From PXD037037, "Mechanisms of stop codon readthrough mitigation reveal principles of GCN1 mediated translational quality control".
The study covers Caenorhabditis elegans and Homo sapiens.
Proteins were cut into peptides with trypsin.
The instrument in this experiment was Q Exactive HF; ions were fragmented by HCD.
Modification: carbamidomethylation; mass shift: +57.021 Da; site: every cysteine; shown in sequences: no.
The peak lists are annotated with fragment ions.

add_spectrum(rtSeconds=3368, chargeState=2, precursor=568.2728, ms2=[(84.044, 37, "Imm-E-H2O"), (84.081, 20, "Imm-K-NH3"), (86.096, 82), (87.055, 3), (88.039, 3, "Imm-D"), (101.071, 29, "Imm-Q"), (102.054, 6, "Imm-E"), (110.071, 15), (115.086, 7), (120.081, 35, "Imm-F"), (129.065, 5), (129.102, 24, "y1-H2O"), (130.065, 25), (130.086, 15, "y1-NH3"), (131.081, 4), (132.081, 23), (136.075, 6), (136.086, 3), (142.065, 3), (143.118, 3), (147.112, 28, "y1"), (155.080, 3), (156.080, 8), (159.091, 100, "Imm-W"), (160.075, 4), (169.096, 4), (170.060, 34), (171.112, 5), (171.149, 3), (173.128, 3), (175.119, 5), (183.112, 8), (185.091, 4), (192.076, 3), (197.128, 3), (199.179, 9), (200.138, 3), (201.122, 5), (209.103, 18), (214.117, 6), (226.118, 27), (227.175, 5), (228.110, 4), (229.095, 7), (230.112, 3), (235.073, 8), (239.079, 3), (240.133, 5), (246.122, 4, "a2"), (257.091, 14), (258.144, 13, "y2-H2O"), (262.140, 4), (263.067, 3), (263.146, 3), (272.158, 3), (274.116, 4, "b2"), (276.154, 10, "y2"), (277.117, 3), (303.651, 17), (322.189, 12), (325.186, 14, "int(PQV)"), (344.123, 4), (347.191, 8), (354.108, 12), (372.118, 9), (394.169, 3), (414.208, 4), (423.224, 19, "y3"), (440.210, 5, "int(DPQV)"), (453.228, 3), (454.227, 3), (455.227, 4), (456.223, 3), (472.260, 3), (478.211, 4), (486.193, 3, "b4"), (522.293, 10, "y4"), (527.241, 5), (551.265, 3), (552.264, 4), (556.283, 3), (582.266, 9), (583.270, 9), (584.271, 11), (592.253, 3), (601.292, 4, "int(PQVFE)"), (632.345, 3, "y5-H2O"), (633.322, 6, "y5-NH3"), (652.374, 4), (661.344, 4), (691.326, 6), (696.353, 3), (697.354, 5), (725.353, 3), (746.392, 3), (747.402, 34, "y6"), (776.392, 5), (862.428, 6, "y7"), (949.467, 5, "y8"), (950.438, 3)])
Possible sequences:
* WSDPQVFEK [high]
Modifications: none
Molecular formula: C53H74N12O16
Cleavages seen: 8 of 8
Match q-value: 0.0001
Source protein: Magnesium transporter MRS2 homolog, mitochondrial (MRS2, Q9HD23)
Measured neutral mass: 1134.531 Da
Order taken from the database: none